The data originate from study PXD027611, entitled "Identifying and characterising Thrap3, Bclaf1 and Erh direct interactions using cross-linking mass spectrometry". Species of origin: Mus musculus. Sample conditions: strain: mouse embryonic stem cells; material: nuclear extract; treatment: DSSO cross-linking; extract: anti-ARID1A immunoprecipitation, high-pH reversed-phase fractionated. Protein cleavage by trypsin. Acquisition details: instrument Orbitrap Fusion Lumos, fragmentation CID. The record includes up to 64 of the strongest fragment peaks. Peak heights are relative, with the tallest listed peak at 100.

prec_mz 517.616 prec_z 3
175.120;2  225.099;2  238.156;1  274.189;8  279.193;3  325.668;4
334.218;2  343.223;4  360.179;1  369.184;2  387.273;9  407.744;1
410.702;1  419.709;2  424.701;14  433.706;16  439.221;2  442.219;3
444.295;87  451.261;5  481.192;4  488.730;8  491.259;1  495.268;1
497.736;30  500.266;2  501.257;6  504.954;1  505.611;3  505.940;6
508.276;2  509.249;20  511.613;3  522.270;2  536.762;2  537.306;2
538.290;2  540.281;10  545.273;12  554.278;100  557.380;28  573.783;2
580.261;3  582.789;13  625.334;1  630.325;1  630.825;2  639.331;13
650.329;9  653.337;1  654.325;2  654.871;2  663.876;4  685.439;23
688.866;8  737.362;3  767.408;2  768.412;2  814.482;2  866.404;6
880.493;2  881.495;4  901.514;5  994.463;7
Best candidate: SHPSLQSEQIGIVR
Chance of being right: 99%
Elemental formula: C66H111N21O22 | Calculated monoisotopic mass: 1549.8213 Da | Cleavages seen: 10 of 13 | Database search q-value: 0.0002 | Protein match: E3 ubiquitin-protein ligase MYCBP2 (Mycbp2, Q7TPH6) | Organism: Mus musculus
Labelled peaks: y1 (175.120), y2 (274.189), y3 (387.273), y4 (444.295), y5 (557.380), y5++ (279.193), y6 (685.439), y6++ (343.223), y7 (814.482), y7++ (407.744), y8 (901.514), y8++ (451.261), y12++ (663.876), b2 (225.099), b5 (522.270), b6 (650.329), b6++ (325.668), b7 (737.362), b7++ (369.184), b8 (866.404), b8++ (433.706), b9 (994.463), b9++ (497.736), b10++ (554.278), b11++ (582.789), b12++ (639.331), b13++ (688.866), y12-H2O++ (654.871), b7-H2O++ (360.179), b8-H2O++ (424.701), b9-H2O++ (488.730), b10-H2O++ (545.273), b11-H2O++ (573.783), b12-H2O++ (630.325), precursor-H2O+++ (511.613), b12-H2O++ 13C (630.825)